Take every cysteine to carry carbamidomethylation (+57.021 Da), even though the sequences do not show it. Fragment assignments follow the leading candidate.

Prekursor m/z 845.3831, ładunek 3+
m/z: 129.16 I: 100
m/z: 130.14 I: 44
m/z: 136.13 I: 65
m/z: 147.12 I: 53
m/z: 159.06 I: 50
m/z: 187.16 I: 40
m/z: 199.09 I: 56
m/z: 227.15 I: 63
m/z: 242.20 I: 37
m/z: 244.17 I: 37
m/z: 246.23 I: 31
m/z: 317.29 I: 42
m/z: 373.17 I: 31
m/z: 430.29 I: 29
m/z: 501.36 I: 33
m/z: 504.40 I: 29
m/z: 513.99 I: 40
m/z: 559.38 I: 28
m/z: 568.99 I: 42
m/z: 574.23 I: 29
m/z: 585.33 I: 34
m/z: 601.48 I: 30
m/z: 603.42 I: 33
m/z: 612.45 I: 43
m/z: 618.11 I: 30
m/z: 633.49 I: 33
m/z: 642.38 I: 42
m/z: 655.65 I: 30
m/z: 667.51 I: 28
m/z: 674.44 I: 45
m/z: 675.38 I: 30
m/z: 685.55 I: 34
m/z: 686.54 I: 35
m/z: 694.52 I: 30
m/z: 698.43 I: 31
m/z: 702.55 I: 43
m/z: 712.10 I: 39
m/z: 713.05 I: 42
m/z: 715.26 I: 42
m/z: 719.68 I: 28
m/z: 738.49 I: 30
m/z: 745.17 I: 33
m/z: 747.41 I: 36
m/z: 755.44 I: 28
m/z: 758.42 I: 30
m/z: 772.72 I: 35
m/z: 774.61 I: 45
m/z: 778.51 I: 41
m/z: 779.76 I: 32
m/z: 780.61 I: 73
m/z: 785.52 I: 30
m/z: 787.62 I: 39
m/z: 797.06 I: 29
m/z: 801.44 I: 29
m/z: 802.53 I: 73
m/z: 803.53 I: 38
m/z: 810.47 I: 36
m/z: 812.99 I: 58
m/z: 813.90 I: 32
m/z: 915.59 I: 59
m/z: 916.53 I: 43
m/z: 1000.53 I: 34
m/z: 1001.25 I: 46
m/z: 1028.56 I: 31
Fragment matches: 147.12 is y1 +K; 246.23 is y2 +V; 317.29 is y3 +A; 430.29 is y4 +I; 559.38 is y5 +E; 674.44 is y6 +D; 802.53 is y7 +Q; 915.59 is y8 +I; 1028.56 is y9 +L; 715.26 is y13++; 187.16 is b2 +AD; 373.17 is b4 +EG; 501.36 is b5 +K; 758.42 is b7 +KE; 810.47 is b14++; 797.06 is b21+++; 129.16 is y1-H2O; 785.52 is y7-NH3; 618.11 is b11-H3PO4++; 801.44 is b14-H2O++; 812.99 is parent-H3PO4+++; 803.53 is y7 isotope; 916.53 is y8 isotope
Shortlist:
* ADEGKKET(ph)S(ph)PESSLIQDEIAVK (0.55)
* ADEGKKETS(ph)PES(ph)SLIQDEIAVK (0.20)
* ADEGKKETS(ph)PESS(ph)LIQDEIAVK (0.15)
The peaks do not settle the modification site.
Protein match: Microtubule-associated protein 2 (MAP2, P11137); Position in protein: 1147-1168; Organism: Homo sapiens; Precursor neutral mass: 2533.127 Da

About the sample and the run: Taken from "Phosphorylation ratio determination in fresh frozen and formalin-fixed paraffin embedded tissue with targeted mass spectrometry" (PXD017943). Species: Homo sapiens. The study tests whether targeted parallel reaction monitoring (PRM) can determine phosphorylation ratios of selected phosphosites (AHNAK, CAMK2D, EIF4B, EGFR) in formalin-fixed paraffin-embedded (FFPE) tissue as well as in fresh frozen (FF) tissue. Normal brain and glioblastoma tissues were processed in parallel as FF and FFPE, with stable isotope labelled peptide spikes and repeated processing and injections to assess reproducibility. Recorded for this sample: material: fresh frozen brain tissue; clinical group: normal brain. Mass spectrometer used: Orbitrap Fusion Lumos. The fragment scans are low resolution (about ±0.5 m/z).